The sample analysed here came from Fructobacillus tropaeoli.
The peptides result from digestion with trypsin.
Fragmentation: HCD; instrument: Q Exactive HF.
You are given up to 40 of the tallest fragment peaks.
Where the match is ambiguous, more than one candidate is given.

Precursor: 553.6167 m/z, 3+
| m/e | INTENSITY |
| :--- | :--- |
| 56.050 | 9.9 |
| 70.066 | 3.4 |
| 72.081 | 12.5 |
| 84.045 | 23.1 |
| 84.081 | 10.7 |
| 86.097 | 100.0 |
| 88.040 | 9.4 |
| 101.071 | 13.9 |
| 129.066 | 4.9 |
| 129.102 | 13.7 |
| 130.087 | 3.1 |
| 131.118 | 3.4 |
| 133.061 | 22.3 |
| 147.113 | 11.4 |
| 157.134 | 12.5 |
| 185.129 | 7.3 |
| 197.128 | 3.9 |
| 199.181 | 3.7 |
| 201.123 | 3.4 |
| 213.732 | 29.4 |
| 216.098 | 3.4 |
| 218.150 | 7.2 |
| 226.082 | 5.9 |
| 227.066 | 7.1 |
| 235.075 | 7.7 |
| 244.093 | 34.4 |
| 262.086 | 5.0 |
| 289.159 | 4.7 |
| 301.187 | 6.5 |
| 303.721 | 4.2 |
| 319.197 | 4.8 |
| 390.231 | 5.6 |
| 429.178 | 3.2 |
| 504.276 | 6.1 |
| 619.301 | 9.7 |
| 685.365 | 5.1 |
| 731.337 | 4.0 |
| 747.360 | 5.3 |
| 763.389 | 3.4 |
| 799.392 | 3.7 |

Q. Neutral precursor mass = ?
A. It is 1657.828 Da, since (m/z − 1.00728) × 3 gives that value.

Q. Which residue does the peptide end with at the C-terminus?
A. Lysine (K).

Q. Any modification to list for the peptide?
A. No, none.

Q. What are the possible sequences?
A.
1. EKDNAQLLQDGQTAK (0.99)

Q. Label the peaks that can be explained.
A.
  84.05 immonium E-H2O
  84.08 immonium K-NH3
  86.10 immonium L/I
  88.04 immonium D
  101.07 immonium Q
  129.10 y1-H2O
  130.09 y1-NH3
  147.11 y1
  201.12 y2-NH3
  218.15 y2
  301.19 y3-H2O
  319.20 y3
  504.28 y5
  619.30 y6
  747.36 y7
  799.39 b7

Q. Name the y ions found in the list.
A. y1, y2, y3, y5, y6 and y7.